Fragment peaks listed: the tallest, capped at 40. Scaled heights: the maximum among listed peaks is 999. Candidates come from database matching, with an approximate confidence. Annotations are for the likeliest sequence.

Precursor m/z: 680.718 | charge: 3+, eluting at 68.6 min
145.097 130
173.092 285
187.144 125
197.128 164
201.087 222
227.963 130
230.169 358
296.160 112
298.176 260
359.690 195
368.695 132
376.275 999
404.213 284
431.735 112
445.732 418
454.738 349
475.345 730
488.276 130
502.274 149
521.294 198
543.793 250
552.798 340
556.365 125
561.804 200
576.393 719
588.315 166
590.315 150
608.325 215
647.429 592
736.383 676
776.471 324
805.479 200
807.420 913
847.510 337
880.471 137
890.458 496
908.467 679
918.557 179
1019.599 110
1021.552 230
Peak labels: 376.28 (y1); 475.35 (y2); 576.39 (y3); 647.43 (y4); 776.47 (y5); 847.51 (y6); 1019.60 (y8); 521.29 (b3); 608.33 (b4); 736.38 (b5); 807.42 (b6); 908.47 (b7); 1021.55 (b8); 590.32 (b4-H2O); 890.46 (b7-H2O); 880.47 (a7); 145.10 (internal AT-CO); 173.09 (internal AT); 201.09 (internal AE); 230.17 (whole tag)
Peptide: (tmt)-FGSSQATLTAAEATVK(tmt)
Assignment confidence: 99%
PTMs: a TMT 6/10/11-plex tag on the N-terminus and a TMT 6/10/11-plex tag on K16 | Formula: C84[13C]8H152N20[15N]2O29 | Backbone bonds with an ion: 12 of 15 | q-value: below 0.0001 | Precursor neutral mass: 2039.132 Da | Order not shown by the fragments: F1-S3, T9-A10

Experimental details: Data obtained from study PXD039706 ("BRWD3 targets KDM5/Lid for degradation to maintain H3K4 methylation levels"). Species of origin: Drosophila melanogaster. The sample: material: embryos; time: 18-24 h after egg laying; extract: anti-HA immunoprecipitation; mixed conditions: BRWD3-HA IP and Oregon-R control IP, 3 replicates each. The digesting enzyme was trypsin. Spectra were acquired by HCD fragmentation; the instrument was Orbitrap Fusion.